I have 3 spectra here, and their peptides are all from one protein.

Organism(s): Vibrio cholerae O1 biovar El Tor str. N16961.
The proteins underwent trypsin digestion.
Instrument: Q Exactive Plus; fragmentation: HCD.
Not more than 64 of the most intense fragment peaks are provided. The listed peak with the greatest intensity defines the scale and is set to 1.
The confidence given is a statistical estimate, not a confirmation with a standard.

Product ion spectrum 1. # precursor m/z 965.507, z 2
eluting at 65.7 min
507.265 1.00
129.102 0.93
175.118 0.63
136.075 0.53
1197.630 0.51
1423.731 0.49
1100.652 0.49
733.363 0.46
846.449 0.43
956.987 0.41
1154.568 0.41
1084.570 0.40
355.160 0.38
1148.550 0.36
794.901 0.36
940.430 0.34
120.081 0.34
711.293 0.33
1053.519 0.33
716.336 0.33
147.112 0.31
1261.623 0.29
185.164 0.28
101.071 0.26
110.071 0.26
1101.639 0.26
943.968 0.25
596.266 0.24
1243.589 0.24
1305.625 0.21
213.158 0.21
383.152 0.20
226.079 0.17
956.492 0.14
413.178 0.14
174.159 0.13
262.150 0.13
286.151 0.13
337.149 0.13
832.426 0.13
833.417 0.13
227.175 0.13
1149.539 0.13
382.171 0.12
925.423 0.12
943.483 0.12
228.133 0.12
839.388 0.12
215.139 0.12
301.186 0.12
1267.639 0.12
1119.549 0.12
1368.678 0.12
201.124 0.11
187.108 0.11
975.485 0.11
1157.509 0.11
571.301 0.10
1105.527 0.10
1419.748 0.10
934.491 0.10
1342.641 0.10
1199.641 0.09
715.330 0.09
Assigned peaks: y1 = 175.118; y4 = 507.265; y6 = 733.363; y7 = 846.449; y8 = 975.485; y13^2 = 794.901; b2 = 213.158; b5 = 571.301; b9 = 1084.570; b10 = 1197.630; b12 = 1423.731; y2-17 = 286.151; y6-17 = 716.336; y10-17 = 1243.589; y11-17 = 1342.641; a2 = 185.164; parent-18^2 = 956.492; parent-17^2 = 956.987; int(TV) = 201.124; imm(Q) = 101.071; imm(F) = 120.081
Sequence: VIEQTVREELPEGFQR (0.99)

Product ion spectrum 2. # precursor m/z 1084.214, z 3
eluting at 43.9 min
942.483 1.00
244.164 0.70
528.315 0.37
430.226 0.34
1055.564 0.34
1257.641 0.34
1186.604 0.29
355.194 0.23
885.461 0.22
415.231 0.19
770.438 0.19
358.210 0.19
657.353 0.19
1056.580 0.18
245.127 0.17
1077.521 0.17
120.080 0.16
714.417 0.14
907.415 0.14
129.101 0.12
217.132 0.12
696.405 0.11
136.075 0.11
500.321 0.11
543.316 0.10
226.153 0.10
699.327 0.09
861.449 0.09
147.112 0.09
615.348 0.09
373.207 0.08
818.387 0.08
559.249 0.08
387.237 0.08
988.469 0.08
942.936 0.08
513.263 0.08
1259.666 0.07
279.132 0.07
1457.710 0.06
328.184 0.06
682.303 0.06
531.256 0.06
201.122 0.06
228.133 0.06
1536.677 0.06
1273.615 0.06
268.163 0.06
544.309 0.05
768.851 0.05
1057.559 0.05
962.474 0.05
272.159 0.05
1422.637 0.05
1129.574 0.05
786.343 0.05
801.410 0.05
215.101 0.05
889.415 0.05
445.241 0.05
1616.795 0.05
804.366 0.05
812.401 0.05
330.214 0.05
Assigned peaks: y1 = 147.112; y2 = 244.164; y3 = 373.207; y4 = 430.226; y5 = 543.316; y5^2 = 272.159; y6 = 657.353; y7 = 770.438; y8 = 885.461; y9 = 942.483; y10 = 1055.564; y11 = 1186.604; y12 = 1257.641; b3 = 268.163; b4 = 415.231; b5 = 528.315; b6 = 615.348; b7 = 714.417; b8 = 861.449; b10 = 1077.521; y1-18 = 129.101; y2-18 = 226.153; y3-18 = 355.194; b7-18 = 696.405; a4 = 387.237; a5 = 500.321; int(IS) = 201.122; int(PF-28) = 217.132; int(IN) = 228.133; int(PF) = 245.127; int(LPF) = 358.210; int(PFIS) = 445.241; int(PFISV) = 544.309; int(PTM[Oxidation]GGV) = 559.249; imm(F) = 120.080
Sequence: GLPFISVM[Oxidation]TDPTM[Oxidation]GGVSASLAMLGDINIGEPK (0.90)

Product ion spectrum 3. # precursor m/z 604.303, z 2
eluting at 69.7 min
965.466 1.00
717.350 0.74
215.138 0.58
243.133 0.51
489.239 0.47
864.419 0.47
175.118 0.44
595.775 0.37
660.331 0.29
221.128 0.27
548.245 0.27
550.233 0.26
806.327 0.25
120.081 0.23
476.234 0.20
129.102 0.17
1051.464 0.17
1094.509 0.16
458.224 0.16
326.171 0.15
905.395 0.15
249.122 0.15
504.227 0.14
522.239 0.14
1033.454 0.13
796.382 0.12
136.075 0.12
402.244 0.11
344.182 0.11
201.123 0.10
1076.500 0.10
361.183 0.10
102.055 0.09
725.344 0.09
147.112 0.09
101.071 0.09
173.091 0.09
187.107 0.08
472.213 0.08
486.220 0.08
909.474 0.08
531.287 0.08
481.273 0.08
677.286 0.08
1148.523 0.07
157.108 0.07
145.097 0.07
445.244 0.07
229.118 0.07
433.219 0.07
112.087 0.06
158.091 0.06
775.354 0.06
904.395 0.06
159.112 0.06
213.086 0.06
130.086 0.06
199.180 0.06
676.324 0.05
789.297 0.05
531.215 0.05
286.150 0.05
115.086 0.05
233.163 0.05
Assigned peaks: y1 = 175.118; y3 = 361.183; y4 = 489.239; y6 = 717.350; y7 = 864.419; y8 = 965.466; y9 = 1094.509; b2 = 243.133; b3 = 344.182; y1-18 = 157.108; y1-17 = 158.091; y2-18 = 286.150; y4-17 = 472.213; y9-18 = 1076.500; b3-18 = 326.171; a2 = 215.138; int(LD-28) = 201.123; int(TF-28) = 221.128; int(LD) = 229.118; int(TF) = 249.122; imm(Q) = 101.071; imm(E) = 102.055; imm(R-17) = 112.087; imm(F) = 120.081
Sequence: LETFLDQGER (0.99)

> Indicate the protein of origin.
Acetyl-coenzyme A carboxylase carboxyl transferase subunit beta (accD, Q9KTA3).

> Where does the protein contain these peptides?
LETFLDQGER (63-72), GLPFISVMTDPTMGGVSASLAMLGDINIGEPK (193-224), VIEQTVREELPEGFQR (234-249).

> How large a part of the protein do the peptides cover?
They cover 19% of the protein, 58 of its 308 residues.